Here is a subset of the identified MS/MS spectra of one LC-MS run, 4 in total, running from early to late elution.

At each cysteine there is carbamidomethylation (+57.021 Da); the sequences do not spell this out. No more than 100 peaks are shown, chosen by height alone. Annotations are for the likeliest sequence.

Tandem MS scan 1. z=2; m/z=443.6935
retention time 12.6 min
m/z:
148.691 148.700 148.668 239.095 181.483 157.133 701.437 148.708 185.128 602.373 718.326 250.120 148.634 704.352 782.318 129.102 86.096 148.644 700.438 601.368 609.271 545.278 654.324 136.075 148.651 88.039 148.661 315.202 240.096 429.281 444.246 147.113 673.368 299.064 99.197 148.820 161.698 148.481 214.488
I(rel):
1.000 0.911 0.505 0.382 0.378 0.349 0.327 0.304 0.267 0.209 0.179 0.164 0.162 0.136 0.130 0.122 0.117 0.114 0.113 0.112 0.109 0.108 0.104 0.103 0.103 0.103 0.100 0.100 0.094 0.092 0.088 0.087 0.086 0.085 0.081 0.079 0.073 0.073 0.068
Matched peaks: 147.113 is y1, 315.202 is y3, 609.271 is y5, 129.102 is y1-H2O, 545.278 is y5-CH4SO, 250.120 is a2, 136.075 is Y immonium
Leading candidate: NYM[Oxidation]M[Oxidation]PAK, 90%

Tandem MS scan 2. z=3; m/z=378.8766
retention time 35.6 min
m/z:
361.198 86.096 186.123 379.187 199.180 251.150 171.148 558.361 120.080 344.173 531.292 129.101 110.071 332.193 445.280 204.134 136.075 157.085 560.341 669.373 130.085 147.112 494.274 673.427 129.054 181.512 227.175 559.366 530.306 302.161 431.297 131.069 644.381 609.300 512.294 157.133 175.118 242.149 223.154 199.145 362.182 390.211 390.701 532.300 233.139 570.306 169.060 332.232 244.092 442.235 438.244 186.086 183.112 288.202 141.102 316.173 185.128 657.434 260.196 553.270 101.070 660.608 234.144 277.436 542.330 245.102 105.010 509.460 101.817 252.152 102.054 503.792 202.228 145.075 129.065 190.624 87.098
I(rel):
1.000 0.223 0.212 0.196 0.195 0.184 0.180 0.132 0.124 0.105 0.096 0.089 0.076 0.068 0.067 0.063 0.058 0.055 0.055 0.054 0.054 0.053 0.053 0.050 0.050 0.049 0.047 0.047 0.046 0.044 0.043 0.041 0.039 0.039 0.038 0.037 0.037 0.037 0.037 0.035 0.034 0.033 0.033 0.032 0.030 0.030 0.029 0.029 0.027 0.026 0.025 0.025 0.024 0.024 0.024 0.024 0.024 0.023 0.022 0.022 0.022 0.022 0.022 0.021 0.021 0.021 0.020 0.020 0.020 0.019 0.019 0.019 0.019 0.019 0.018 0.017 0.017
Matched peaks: 147.112 is y1, 332.232 is y3, 431.297 is y4, 560.341 is y5, 673.427 is y6, 186.086 is b2, 129.101 is y1-H2O, 130.085 is y1-NH3, 542.330 is y5-H2O, 169.060 is b2-NH3, 86.096 is L/I immonium, 102.054 is E immonium, 120.080 is F immonium, 87.098 is L/I immonium iso1
Leading candidate: ANEFLEVGKK, 90%

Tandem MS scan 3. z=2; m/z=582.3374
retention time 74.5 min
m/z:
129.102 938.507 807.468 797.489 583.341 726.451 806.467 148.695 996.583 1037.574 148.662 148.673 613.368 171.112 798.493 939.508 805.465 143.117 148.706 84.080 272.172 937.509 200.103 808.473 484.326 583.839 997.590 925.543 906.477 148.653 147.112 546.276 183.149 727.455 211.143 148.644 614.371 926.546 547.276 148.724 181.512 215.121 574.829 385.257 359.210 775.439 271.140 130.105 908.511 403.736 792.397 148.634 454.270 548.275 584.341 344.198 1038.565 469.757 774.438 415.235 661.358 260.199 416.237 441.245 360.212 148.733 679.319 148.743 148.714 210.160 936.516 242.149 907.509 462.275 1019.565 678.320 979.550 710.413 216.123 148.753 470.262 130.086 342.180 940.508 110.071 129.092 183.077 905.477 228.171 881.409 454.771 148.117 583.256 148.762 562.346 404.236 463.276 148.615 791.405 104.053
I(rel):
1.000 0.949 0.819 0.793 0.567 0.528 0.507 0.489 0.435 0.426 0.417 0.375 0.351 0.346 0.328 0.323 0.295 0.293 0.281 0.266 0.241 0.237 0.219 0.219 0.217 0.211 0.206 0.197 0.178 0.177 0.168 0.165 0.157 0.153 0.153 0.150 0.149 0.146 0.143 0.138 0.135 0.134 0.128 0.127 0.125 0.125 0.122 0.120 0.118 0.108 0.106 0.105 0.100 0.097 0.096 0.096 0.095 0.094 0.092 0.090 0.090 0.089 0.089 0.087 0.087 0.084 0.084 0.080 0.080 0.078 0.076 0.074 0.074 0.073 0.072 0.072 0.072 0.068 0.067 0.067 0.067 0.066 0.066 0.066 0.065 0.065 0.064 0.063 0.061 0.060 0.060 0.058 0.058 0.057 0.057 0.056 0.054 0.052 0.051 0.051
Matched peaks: 147.112 is y1, 260.199 is y2, 462.275 is y4, 805.465 is y7, 936.516 is y8, 228.171 is b2, 359.210 is b3, 129.102 is y1-H2O, 130.086 is y1-NH3, 210.160 is b2-H2O, 211.143 is b2-NH3, 342.180 is b3-NH3, 84.080 is K-NH3 immonium, 104.053 is M immonium, 130.105 is y1-H2O iso1
Leading candidate: KVMPFVAMIK, 90%

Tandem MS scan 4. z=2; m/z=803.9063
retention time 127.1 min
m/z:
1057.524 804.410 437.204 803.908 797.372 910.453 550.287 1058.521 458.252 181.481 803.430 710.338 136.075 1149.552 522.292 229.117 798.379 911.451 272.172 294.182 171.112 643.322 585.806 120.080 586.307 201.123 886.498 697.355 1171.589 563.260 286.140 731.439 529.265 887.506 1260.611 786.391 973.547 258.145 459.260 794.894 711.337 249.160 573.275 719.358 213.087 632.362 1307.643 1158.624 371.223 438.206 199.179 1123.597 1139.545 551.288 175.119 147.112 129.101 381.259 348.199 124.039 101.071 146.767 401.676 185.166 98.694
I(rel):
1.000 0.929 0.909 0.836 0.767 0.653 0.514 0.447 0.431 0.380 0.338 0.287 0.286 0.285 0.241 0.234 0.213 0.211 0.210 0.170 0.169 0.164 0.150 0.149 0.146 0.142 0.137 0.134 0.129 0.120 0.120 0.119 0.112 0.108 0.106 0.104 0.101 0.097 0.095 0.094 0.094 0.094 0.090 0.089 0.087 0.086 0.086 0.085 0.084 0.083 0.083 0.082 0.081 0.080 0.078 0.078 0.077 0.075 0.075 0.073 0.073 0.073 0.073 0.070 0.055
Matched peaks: 175.119 is y1, 272.172 is y2, 458.252 is y3, 573.275 is y4, 710.338 is y5, 797.372 is y6, 910.453 is y7, 1057.524 is y8, 529.265 is y8++, 585.806 is y9++, 643.322 is y10++, 437.204 is b4, 550.287 is b5, 697.355 is b6, 1149.552 is b10, 294.182 is a3, 522.292 is a5, 794.894 is parent-H2O++, 803.908 is parent++, 201.123 is int LS, 229.117 is int ID, 101.071 is Q immonium, 120.080 is F immonium, 438.206 is b4 iso1, 551.288 is b5 iso1, 586.307 is y9++ iso1, 711.337 is y5 iso1, 798.379 is y6 iso1, 804.410 is parent++ iso1, 911.451 is y7 iso1, 1058.521 is y8 iso1
Leading candidate: [Gln->pyro-Glu]-QPIDIFLSHDWPR, 99%

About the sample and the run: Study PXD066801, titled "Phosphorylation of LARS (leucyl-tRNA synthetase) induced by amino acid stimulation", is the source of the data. The sample is from Homo sapiens. Recorded for this sample: strain: HEK293T; material: cells; genotype: overexpression of FLAG-tagged LARS; extract: anti-FLAG affinity purification, in-gel digest of LARS band. Digest: trypsin. The instrument in this experiment was Orbitrap Eclipse.